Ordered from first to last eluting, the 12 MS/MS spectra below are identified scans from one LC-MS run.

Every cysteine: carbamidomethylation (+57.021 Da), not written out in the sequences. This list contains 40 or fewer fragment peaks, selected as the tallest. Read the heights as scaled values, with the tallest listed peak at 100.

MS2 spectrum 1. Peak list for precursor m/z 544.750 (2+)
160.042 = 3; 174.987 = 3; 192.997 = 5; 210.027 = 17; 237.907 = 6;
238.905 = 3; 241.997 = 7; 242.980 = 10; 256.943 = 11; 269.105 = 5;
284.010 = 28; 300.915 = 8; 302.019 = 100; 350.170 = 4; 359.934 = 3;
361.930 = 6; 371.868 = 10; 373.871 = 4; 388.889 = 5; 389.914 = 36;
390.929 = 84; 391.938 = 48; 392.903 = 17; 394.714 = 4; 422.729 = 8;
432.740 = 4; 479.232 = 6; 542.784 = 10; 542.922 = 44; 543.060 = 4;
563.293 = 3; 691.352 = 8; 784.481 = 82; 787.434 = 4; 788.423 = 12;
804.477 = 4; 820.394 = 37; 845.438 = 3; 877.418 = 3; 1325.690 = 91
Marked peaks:
y4 563.293
y5 691.352
y6 820.394
y7^2 479.232
b2 269.105
Suggested sequence: MHEQYQPR - 0.90
Elemental formula: C46H69N15O14S | Calculated monoisotopic mass: 1087.4869 Da | Protein's organism: Pseudomonas fluorescens

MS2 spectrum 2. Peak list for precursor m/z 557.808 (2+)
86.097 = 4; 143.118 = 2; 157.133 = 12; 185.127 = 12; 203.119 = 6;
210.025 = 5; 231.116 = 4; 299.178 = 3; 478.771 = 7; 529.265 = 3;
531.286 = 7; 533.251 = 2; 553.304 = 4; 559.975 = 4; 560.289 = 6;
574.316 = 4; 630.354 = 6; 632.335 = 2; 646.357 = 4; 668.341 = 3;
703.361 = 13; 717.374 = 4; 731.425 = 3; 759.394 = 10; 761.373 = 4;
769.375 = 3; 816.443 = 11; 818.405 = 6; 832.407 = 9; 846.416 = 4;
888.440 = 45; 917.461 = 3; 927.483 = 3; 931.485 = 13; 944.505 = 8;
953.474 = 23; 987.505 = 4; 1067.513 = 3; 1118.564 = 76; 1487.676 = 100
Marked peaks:
y6 574.316
y7 703.361
y8 816.443
y9 944.505
y9-NH3 927.483
a2 143.118
imm L/I 86.097
Suggested sequence: AVQIEAADAVK - 0.90
Elemental formula: C48H83N13O17 | Calculated monoisotopic mass: 1113.6030 Da

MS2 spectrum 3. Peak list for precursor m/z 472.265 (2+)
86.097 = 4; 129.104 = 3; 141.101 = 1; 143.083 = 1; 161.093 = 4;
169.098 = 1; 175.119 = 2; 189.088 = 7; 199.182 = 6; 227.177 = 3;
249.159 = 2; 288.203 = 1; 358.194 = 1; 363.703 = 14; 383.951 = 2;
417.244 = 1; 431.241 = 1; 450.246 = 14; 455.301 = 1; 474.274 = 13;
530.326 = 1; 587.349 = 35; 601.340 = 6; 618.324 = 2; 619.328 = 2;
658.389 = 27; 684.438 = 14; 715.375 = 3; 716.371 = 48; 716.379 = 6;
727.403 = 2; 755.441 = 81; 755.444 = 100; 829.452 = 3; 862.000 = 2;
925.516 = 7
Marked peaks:
y1 175.119
y2 288.203
y3 417.244
y4 530.326
y5 587.349
y6 658.389
y7 755.441
b2 189.088
a2 161.093
imm L/I 86.097
Suggested sequence: STPAGIELR - 0.99
Elemental formula: C40H70N12O14 | Calculated monoisotopic mass: 942.5134 Da

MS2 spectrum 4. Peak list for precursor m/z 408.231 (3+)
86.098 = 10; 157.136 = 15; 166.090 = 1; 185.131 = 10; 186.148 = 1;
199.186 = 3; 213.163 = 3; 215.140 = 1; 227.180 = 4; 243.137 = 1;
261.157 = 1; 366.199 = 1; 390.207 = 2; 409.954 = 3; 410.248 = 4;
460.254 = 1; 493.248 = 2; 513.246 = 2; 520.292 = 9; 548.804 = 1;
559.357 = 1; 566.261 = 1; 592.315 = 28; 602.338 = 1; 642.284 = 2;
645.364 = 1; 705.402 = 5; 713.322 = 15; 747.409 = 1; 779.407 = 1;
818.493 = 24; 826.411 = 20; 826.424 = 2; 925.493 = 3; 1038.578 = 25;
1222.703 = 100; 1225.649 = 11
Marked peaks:
y2 261.157
y4 513.246
y5 642.284
y6 713.322
y7 826.411
y8 925.493
y9 1038.578
b2 185.131
a2 157.136
imm L/I 86.098
Suggested sequence: AILVIAEHDNK - 0.99
Elemental formula: C54H91N15O17 | Calculated monoisotopic mass: 1221.6717 Da | Protein's organism: Pseudomonas fluorescens

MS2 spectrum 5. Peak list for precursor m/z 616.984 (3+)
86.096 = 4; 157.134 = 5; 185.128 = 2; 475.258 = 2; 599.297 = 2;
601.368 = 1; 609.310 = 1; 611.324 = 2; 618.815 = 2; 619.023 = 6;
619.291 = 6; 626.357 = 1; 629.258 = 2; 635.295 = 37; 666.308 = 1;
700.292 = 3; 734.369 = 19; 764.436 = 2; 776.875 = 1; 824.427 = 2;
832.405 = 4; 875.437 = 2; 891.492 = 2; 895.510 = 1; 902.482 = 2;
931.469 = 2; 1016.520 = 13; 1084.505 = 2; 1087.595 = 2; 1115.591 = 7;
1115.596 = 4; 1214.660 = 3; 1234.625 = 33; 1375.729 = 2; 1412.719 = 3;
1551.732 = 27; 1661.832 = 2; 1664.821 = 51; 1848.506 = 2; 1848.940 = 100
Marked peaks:
y4 475.258
y5 635.295
y6 734.369
y13 1551.732
y14 1664.821
b2 185.128
b8 902.482
b9 1016.520
b10 1115.591
b11 1214.660
a2 157.134
a10 1087.595
p 1848.940
imm L/I 86.096
Suggested sequence: AIIFDRDANVVCTAQR - 0.90
Elemental formula: C78H129N25O25S | Calculated monoisotopic mass: 1847.9312 Da | Protein's organism: Pseudomonas fluorescens

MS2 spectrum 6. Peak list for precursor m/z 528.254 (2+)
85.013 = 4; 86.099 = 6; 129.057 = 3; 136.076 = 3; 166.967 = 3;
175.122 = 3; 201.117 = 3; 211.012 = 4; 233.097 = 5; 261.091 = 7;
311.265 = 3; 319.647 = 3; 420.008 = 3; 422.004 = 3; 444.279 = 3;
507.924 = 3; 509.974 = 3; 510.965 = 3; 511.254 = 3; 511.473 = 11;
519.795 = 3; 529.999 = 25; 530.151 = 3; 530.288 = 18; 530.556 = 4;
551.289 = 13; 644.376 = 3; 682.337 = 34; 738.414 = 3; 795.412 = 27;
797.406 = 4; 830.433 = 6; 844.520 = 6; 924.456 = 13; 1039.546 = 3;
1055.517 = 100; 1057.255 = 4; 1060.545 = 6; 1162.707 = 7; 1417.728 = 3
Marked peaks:
y1 175.122
y4 551.289
y5 682.337
y6 795.412
y7 924.456
b2 261.091
a2 233.097
imm L/I 86.099
Suggested sequence: MEIMFTQR - 0.99
Elemental formula: C45H74N12O13S2 | Calculated monoisotopic mass: 1054.4940 Da

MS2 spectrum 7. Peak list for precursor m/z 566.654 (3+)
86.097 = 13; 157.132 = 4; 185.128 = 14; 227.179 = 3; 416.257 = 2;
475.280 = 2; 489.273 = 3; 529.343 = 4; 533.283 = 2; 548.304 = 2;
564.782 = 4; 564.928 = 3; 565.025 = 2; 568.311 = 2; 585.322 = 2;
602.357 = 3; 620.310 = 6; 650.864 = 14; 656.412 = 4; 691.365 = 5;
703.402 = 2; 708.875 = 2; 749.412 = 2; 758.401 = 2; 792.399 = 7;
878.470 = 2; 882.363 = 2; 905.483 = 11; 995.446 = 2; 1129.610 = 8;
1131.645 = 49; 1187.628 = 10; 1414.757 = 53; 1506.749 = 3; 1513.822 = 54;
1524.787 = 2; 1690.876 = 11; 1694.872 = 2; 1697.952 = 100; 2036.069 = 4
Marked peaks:
y4 416.257
y5 529.343
y11 1187.628
y12^2 650.864
y13 1414.757
y14 1513.822
b2 185.128
a2 157.132
p 1697.952
imm L/I 86.097
Suggested sequence: ALVNLCGGREVLVAAR - 0.90
Elemental formula: C72H128N24O21S | Calculated monoisotopic mass: 1696.9407 Da | Protein's organism: Pseudomonas fluorescens

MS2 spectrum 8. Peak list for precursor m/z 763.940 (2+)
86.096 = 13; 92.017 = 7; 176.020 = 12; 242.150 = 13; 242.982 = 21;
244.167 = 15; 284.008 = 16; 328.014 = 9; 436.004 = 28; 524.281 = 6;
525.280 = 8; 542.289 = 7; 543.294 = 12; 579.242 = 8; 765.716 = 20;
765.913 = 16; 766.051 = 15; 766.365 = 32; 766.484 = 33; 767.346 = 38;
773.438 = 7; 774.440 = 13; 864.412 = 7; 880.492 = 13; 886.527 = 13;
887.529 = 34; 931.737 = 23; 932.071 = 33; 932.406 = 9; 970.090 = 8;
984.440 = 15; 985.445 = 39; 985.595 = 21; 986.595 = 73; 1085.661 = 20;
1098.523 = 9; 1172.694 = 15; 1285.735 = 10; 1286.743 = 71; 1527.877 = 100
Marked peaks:
y2 244.167
y7 773.438
y8 886.527
y9 985.595
y12 1285.735
b2 242.150
b5 542.289
b5-H2O 524.281
imm L/I 86.096
Suggested sequence: LQNSVVIDVTTIPK - 0.90
Elemental formula: C68H119N17O22 | Calculated monoisotopic mass: 1525.8716 Da | Protein's organism: Pseudomonas fluorescens

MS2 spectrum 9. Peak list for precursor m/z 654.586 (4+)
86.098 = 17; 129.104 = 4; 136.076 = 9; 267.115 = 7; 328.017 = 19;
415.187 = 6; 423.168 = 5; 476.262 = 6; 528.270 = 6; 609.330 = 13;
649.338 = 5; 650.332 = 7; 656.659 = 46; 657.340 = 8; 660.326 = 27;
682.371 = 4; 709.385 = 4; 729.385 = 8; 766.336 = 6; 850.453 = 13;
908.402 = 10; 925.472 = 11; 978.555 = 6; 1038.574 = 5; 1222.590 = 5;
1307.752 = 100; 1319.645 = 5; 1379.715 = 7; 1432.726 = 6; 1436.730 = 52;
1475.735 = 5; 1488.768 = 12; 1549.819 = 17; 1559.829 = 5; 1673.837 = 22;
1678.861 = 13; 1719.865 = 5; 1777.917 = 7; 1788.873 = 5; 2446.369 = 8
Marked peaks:
y5 609.330
y8 925.472
y9 1038.574
y12^2 709.385
y13 1488.768
y14 1559.829
y15 1673.837
y16 1788.873
p-NH3^4 650.332
imm L/I 86.098
Suggested sequence: QLKDAEAADNAALEHLSTQFSISR - 0.90
Elemental formula: C111H179N33O40 | Calculated monoisotopic mass: 2614.2987 Da | Protein's organism: Pseudomonas fluorescens

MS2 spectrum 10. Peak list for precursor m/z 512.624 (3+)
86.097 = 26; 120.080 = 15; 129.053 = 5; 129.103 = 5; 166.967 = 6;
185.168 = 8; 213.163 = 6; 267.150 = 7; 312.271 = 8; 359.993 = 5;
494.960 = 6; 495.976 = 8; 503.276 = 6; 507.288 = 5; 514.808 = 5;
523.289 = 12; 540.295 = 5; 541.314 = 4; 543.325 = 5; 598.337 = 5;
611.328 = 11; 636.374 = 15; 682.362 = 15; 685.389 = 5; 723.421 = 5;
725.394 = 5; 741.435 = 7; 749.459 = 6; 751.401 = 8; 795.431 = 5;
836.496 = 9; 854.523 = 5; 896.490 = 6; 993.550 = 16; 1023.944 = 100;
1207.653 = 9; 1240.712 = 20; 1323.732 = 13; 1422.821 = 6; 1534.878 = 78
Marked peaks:
y4 540.295
y5 611.328
y6 682.362
y7 795.431
y8 896.490
y9 993.550
y12 1323.732
y13 1422.821
b2 213.163
b5 543.325
b7 741.435
b8 854.523
y1-H2O 129.103
b7-H2O 723.421
b8-H2O 836.496
a2 185.168
imm L/I 86.097
Suggested sequence: LVAKMPTLAAMVYK - 0.99
Elemental formula: C71H122N16O17S2 | Calculated monoisotopic mass: 1534.8615 Da

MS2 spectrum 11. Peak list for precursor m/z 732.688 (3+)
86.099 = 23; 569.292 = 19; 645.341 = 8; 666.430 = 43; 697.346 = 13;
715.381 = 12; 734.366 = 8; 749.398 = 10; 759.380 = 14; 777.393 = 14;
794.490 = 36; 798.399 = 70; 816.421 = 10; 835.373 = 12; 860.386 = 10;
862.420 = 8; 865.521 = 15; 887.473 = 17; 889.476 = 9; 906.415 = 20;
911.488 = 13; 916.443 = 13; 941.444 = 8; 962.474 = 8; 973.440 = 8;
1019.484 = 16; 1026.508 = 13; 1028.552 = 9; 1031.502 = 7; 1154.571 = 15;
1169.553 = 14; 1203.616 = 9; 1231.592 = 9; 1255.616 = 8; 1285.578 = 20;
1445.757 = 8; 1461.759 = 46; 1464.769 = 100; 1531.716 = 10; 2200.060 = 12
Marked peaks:
y5 569.292
y6 697.346
y7 798.399
y8 911.488
y9 1026.508
y10 1154.571
y11 1255.616
y17^2 962.474
b10 941.444
b13 1285.578
imm L/I 86.099
Suggested sequence: GSGAYGTFTVTQDITQYTSAK - 0.90
Elemental formula: C96H146N24O35 | Calculated monoisotopic mass: 2195.0382 Da

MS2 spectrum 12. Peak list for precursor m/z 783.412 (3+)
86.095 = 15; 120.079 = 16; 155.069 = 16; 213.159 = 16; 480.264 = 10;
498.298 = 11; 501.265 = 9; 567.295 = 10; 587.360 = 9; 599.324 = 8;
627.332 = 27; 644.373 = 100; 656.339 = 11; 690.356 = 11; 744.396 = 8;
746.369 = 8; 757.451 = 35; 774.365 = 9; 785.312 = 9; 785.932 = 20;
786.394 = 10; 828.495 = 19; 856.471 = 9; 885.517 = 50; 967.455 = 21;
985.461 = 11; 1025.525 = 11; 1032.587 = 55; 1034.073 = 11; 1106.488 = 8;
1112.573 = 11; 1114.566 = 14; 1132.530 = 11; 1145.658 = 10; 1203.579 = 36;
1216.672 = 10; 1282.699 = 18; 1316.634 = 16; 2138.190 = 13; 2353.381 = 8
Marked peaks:
y5 587.360
y6 644.373
y7 757.451
y8 828.495
y9 885.517
y10 1032.587
y11 1145.658
b5 498.298
b6 627.332
b9 985.461
b10 1132.530
b11 1203.579
b12 1316.634
b9-H2O 967.455
imm L/I 86.095
imm F 120.079
Suggested sequence: PSITVEPCTFALFGALGDLALR - 0.99
Elemental formula: C107H170N26O31S | Calculated monoisotopic mass: 2347.2246 Da

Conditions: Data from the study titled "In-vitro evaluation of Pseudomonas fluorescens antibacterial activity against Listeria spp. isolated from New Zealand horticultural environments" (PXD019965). The analysed material came from Pseudomonas fluorescens. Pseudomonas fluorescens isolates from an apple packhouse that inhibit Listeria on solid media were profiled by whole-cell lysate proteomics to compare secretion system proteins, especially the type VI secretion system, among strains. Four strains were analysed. Experimental condition: material: cells; medium: BHI broth; time: 24 h growth; extract: whole-cell lysate, tryptic digest. The digesting enzyme was trypsin. Acquisition instrument: TripleTOF 6600.